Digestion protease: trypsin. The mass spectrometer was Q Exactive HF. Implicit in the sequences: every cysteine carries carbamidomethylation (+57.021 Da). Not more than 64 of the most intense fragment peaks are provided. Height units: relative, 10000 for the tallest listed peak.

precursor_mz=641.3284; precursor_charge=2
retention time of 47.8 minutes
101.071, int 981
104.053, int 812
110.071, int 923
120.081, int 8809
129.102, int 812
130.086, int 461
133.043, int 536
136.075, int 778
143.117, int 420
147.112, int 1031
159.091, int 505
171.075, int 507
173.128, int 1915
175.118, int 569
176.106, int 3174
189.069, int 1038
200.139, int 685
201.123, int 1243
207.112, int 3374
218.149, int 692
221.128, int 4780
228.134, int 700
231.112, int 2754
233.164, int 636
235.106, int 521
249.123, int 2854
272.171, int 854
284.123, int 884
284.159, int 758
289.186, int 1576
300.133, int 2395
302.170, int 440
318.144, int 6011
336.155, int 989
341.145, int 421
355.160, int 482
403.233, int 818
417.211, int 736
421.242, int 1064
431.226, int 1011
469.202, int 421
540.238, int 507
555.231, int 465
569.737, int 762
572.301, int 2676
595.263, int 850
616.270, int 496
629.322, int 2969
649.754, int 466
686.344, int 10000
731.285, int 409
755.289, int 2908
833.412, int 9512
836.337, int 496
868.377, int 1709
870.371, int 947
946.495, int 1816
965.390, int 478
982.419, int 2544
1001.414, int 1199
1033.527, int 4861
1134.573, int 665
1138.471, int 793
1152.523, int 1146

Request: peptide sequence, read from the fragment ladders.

The precursor m/z of 641.3284 at charge 2+ translates to a neutral mass of 1280.642 Da.

y series, read from the C-terminus, starting from water plus a proton (19.018):
y1 147.112: +128.094 = K
y2 218.149: +71.037 = A
y3 289.186: +71.037 = A
y ion 572.301: +283.115 = perhaps P + W (order unknown)
y ion 629.322: +57.021 = G
y ion 686.344: +57.022 = G
y ion 833.412: +147.068 = F
y ion 946.495: +113.083 = L/I
y ion 1033.527: +87.032 = S
y ion 1134.573: +101.046 = T
Spacing between the final y ion and MH+: 147.08 = F

b series from the N-terminal end, starting value H+ (1.007):
b2 249.123: +248.116 = perhaps F + T (order unknown)
b3 336.155: +87.032 = S

The steps fix FTSLFGG<283.115>AAK, where a mass stands for residues that they leave open. Read L as L or I.

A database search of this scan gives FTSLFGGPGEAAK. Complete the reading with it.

- PGE: calculated 283.117, observed 283.115
The peptide's calculated mass is 1280.640 Da.

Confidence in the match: confident, 99%
Fragment matches:
147.112: y1
218.149: y2
289.186: y3
572.301: y6
629.322: y7
686.344: y8
833.412: y9
417.211: y9 2+
946.495: y10
1033.527: y11
1134.573: y12
249.123: b2
336.155: b3
129.102: y1-H2O
130.086: y1-NH3
200.139: y2-H2O
201.123: y2-NH3
231.112: b2-H2O
318.144: b3-H2O
431.226: b4-H2O
221.128: a2
284.123: PGE internal
284.159: TSL-H2O internal
302.170: TSL internal
341.145: GPGE internal
355.160: PGEA internal
120.081: imm(F)